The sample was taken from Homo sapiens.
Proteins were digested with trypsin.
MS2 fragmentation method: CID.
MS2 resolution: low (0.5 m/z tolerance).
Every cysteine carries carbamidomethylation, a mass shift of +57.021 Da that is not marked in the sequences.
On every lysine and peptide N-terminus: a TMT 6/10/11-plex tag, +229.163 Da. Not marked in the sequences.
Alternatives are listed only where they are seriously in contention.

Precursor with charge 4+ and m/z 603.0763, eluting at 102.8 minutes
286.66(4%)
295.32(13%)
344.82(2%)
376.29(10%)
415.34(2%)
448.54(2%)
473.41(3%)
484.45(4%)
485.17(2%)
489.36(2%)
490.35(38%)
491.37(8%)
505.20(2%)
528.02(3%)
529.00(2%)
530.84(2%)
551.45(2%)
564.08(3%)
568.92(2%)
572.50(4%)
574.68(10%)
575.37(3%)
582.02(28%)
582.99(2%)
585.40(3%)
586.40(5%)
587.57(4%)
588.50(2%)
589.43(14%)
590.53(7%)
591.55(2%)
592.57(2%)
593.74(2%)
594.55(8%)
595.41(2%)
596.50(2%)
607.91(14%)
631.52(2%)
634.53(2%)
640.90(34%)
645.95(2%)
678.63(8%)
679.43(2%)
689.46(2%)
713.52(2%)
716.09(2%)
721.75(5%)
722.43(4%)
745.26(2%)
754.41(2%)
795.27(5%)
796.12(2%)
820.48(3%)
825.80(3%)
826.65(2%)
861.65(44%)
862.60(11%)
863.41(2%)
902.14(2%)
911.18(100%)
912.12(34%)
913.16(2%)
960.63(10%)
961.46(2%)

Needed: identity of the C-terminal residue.
It is lysine (K).

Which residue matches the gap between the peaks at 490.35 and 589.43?
A difference of 99.08 is observed; it matches valine (V), residue mass 99.07.

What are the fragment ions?
295.32: y3^2+, 376.29: y1, 489.36: a3, 490.35: y2, 491.37: y2 13C, 574.68: y13^3+, 589.43: y3, 590.53: y3 13C, 678.63: y10^2+, 689.46: b5, 820.48: b6, 861.65: b14^2+, 911.18: b15^2+, 960.63: b16^2+

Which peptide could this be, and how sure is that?
  SSLGDMFSPIRDDAVVNK (prob. 0.99)

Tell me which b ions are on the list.
b5, b6, b14, b15 and b16.

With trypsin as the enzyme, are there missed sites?
No cut occurred after R11, so the count is 1.

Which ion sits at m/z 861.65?
That peak, m/z 861.65, is b14^2+: the first 14 residues (SSLGDMFSPIRDDA), charge 2+.

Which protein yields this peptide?
Protein NEDD1 (NEDD1, Q8NHV4), residues 404 to 421.